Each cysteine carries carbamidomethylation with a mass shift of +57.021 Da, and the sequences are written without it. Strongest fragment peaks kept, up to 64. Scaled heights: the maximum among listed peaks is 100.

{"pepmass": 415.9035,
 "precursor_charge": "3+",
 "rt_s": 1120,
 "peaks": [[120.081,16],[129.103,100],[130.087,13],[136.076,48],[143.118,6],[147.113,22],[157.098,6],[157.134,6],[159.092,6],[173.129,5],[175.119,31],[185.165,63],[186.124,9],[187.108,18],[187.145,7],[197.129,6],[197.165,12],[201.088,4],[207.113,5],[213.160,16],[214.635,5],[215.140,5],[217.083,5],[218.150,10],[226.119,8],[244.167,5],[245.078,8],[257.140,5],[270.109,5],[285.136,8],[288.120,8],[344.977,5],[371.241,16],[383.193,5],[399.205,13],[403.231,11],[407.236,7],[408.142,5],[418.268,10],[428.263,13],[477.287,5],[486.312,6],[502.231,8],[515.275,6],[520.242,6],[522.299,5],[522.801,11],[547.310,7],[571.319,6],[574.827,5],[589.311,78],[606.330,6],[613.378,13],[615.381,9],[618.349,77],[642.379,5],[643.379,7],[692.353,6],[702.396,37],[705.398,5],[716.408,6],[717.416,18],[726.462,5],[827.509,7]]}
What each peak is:
175.119,y(1) +R
371.241,y(3) +PV
186.124,y(3)++
613.378,y(5) +NK
726.462,y(6) +I
827.509,y(7) +T
574.827,y(10)++ +SSF
520.242,b(5)
522.299,y(9)-H2O++
522.801,y(9)-NH3++
502.231,b(5)-H2O
157.098,a(2)
120.081,imm F
Interpretation: PSSFTINKPVR
Match confidence: high
Next best: none found
PTMs: none
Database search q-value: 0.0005
Measured neutral mass: 1244.689 Da
Stretches of unproven order: S2-F4, N7-K8, P9-V10

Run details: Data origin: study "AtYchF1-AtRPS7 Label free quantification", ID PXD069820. Sample organism: Arabidopsis thaliana. Digested with trypsin. The instrument was Orbitrap Fusion Lumos, and the fragmentation method was HCD.